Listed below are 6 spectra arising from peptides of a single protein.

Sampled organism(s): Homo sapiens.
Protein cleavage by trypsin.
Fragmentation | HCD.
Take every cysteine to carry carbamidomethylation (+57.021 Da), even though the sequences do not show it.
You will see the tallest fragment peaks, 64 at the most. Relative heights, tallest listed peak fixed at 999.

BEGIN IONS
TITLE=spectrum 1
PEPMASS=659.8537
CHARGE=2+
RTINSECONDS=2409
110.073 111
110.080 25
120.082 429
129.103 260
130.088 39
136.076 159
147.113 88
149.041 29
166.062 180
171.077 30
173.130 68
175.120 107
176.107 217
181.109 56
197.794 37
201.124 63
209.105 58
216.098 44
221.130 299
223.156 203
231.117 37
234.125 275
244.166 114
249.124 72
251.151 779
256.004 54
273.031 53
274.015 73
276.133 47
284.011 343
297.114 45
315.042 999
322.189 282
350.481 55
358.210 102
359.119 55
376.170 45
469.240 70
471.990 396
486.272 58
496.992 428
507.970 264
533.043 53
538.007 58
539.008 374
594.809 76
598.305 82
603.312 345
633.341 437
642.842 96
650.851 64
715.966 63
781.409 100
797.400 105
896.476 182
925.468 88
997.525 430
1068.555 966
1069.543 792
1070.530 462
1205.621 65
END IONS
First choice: LHATVM(ox)NTLFR
ID confidence: 0.99
Peak annotations: y1 +R = 175.120; y6 = 797.400; y7 +V = 896.476; y9 +AT = 1068.555; y10 +H = 1205.621; y10++ = 603.312; b2 +LH = 251.151; b3 +A = 322.189; b9 = 997.525; y5-NH3 = 633.341; a2 = 223.156; precursor-H2O++ = 650.851; H immonium = 110.073; F immonium = 120.082

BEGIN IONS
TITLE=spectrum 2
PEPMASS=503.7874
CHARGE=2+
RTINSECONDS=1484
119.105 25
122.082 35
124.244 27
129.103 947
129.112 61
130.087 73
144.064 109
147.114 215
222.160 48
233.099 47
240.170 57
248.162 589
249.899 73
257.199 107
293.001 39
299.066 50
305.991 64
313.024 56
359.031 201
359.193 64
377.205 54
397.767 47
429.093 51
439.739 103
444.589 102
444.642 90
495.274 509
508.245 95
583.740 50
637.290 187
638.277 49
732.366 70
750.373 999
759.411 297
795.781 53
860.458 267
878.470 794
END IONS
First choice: KKIEMETK
ID confidence: 0.99
Peak annotations: y1 +K = 147.114; y2 +T = 248.162; y3 +E = 377.205; y4 +M = 508.245; y5 +E = 637.290; y6 +I = 750.373; y7 +K = 878.470; y7++ = 439.739; b2 +KK = 257.199; b6 = 759.411; b7 +T = 860.458; y1-H2O = 129.103; y1-NH3 = 130.087; y3-H2O = 359.193; y6-H2O = 732.366; b2-NH3 = 240.170; precursor-NH3++ = 495.274

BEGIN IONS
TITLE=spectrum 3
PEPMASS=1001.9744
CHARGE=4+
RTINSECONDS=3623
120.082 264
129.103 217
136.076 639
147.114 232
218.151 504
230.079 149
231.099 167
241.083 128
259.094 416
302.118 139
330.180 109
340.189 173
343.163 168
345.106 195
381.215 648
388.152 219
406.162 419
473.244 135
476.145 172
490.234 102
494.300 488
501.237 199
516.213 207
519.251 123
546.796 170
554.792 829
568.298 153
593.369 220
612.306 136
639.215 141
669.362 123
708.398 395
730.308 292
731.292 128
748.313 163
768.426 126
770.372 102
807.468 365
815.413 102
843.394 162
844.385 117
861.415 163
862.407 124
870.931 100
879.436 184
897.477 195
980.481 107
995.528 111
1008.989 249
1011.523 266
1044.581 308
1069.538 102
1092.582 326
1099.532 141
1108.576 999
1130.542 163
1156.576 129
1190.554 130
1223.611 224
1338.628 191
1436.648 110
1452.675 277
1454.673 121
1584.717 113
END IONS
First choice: EEFINDISGGKPLEVEMAGIEYMNDDPGM(ox)VDVLYAK
ID confidence: 0.99
Peak annotations: y1 +K = 147.114; y2 +A = 218.151; y3 +Y = 381.215; y4 +L = 494.300; y5 +V = 593.369; y6 +D = 708.398; y7 +V = 807.468; y9 +GM(ox) = 1011.523; y10 +P = 1108.576; y10++ = 554.792; y11 +D = 1223.611; y11++ = 612.306; y12 +D = 1338.628; y13 +N = 1452.675; b2 +EE = 259.094; b3 +F = 406.162; b4 +I = 519.251; b6 +ND = 748.313; b16++ = 879.436; b18++ +MA = 980.481; b19++ +G = 1008.989; y1-H2O = 129.103; y10-CH4SO = 1044.581; b2-H2O = 241.083; b3-H2O = 388.152; b4-H2O = 501.237; b6-H2O = 730.308; b6-NH3 = 731.292; b7-H2O = 843.394; b7-NH3 = 844.385; b16-NH3++ = 870.931; a2 = 231.099; int(ND) = 230.079; int(PGM(ox)) = 302.118; int(SGGK) = 330.180; int(PLE) = 340.189; int(IND) = 343.163; int(NDD) = 345.106; int(MNDD) = 476.145; int(FIND) = 490.234; int(PGM(ox)VD) = 516.213; int(PLEVE) = 568.298; F immonium = 120.082; Y immonium = 136.076

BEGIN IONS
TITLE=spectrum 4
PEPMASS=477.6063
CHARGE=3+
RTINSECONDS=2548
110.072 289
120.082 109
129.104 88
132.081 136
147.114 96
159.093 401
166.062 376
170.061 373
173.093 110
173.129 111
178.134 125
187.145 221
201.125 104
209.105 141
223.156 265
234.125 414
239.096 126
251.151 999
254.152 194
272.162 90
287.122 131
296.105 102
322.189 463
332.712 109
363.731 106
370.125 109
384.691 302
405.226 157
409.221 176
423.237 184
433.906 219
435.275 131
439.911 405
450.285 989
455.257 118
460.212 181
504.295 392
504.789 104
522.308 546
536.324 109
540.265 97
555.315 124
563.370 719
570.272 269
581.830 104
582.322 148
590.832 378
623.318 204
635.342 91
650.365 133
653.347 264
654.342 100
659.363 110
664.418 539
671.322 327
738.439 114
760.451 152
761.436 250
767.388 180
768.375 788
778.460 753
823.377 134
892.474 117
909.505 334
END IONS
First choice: LHATVMNTLFRK
ID confidence: 0.99
Peak annotations: y1 +K = 147.114; y3 +FR = 450.285; y4 +L = 563.370; y5 +T = 664.418; y5++ = 332.712; y6 +N = 778.460; y7 +M = 909.505; y7++ = 455.257; y8++ +V = 504.789; y9++ +T = 555.315; y10++ +A = 590.832; y11++ +H = 659.363; y11+++ = 439.911; b2 +LH = 251.151; b3 +A = 322.189; b4 +T = 423.237; b5 +V = 522.308; b6 +M = 653.347; b7 +N = 767.388; y1-H2O = 129.104; y6-H2O = 760.451; y6-NH3 = 761.436; y7-NH3 = 892.474; y10-H2O++ = 581.830; y10-NH3++ = 582.322; b4-H2O = 405.226; b5-H2O = 504.295; b6-H2O = 635.342; a2 = 223.156; int(AT) = 173.093; int(TV-CO) = 173.129; int(TV) = 201.125; int(HA) = 209.105; int(ATV-H2O) = 254.152; int(ATV) = 272.162; int(HATV) = 409.221; H immonium = 110.072; F immonium = 120.082

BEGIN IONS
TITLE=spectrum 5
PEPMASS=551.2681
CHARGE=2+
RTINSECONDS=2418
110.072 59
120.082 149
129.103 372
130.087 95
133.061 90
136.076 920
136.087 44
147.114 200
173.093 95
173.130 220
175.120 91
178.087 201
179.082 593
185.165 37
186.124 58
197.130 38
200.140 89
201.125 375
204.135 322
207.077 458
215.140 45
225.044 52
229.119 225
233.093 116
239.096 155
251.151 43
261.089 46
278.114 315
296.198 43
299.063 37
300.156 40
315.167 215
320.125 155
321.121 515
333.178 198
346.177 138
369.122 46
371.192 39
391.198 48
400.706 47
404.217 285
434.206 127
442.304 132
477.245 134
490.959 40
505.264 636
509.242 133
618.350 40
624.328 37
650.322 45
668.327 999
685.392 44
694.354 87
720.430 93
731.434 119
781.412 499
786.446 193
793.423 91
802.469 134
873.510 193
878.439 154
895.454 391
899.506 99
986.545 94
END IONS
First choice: (carb)-YNLYTAEGK
ID confidence: 0.99
Peak annotations: y1 +K = 147.114; y2 +G = 204.135; y3 +E = 333.178; y4 +A = 404.217; y5 +T = 505.264; y6 +Y = 668.327; y7 +L = 781.412; y8 +N = 895.454; b1 +(carb)-Y = 207.077; b2 +N = 321.121; b3 +L = 434.206; y1-H2O = 129.103; y1-NH3 = 130.087; y2-H2O = 186.124; y3-H2O = 315.167; y6-H2O = 650.322; a1 = 179.082; int(TA) = 173.093; int(NLY) = 391.198; Y immonium = 136.076

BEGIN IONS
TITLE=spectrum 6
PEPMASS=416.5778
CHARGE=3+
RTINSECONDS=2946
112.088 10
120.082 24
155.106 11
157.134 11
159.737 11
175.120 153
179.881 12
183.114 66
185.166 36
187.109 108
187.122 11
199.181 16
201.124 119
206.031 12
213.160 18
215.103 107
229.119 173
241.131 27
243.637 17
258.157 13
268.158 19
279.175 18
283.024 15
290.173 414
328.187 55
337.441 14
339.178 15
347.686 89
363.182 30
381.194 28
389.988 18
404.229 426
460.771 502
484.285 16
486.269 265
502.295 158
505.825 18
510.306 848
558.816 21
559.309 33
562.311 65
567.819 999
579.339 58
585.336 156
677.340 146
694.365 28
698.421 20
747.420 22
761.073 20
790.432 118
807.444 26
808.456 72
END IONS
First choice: IDVLLDTFRR
ID confidence: 0.99
Peak annotations: y1 +R = 175.120; y4 +TFR = 579.339; y4++ = 290.173; y5 +D = 694.365; y5++ = 347.686; y6 +L = 807.444; y6++ = 404.229; y7++ +L = 460.771; y8++ +V = 510.306; y9++ +D = 567.819; b2 +ID = 229.119; b3 +V = 328.187; y4-NH3 = 562.311; y5-NH3 = 677.340; y6-NH3 = 790.432; y9-H2O++ = 558.816; y9-NH3++ = 559.309; a2 = 201.124; int(VL-CO) = 185.166; int(DV-CO) = 187.109; int(VL) = 213.160; int(DV) = 215.103; R-NH3 immonium = 112.088; F immonium = 120.082

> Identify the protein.
Activating signal cointegrator 1 complex subunit 1 (ASCC1, Q8N9N2).

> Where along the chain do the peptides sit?
KKIEMETK (110-117), IDVLLDTFRR (148-157), EEFINDISGGKPLEVEMAGIEYMNDDPGMVDVLYAK (233-268), LHATVMNTLFR (304-314), LHATVMNTLFRK (304-315), YNLYTAEGK (323-331).

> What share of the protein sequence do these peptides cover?
Coverage: 75 of 400 residues, 19%.